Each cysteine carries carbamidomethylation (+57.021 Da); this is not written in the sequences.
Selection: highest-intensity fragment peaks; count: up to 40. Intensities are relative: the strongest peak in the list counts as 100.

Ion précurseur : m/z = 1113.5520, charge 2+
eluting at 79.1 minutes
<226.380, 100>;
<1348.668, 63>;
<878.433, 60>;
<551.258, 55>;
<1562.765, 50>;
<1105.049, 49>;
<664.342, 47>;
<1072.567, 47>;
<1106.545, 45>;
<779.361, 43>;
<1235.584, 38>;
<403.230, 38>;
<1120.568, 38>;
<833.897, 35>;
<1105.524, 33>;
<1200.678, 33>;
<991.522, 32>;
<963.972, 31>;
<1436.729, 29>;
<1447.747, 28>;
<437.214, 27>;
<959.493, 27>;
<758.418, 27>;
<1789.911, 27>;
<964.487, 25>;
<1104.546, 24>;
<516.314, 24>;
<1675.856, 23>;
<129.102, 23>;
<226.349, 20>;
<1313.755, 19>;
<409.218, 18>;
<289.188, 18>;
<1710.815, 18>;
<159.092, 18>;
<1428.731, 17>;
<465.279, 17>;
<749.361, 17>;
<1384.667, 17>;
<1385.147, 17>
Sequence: LGEHNIEVLEGN(+0.98)EQFINAAK
Confidence: 0.45
Close rivals: LGEHNIEVLEGNEQ(+0.98)FINAAK (0.35); something unlisted (0.20)
Peaks accounted for for the leading candidate:
| m/z | ion |
|---|---|
| 129.102 | y1-H2O |
| 289.188 | y3 |
| 403.230 | y4 |
| 409.218 | a4 |
| 437.214 | b4 |
| 516.314 | y5 |
| 551.258 | b5 |
| 664.342 | b6 |
| 1104.546 | precursor-H2O^2+ |
| 1105.049 | precursor-NH3^2+ |
| 1562.765 | y14 |
| 1675.856 | y15 |
| 1789.911 | y16 |

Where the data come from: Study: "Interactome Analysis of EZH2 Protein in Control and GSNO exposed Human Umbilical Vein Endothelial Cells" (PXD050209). Organism: Homo sapiens. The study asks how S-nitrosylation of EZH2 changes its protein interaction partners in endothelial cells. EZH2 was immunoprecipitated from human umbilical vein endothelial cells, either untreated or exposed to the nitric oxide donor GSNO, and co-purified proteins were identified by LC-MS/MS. Recorded for this sample: strain: HUVEC; material: endothelial cell lysate; extract: EZH2 immunoprecipitate. enzyme=trypsin. Acquisition details: instrument Orbitrap Exploris 240, fragmentation HCD.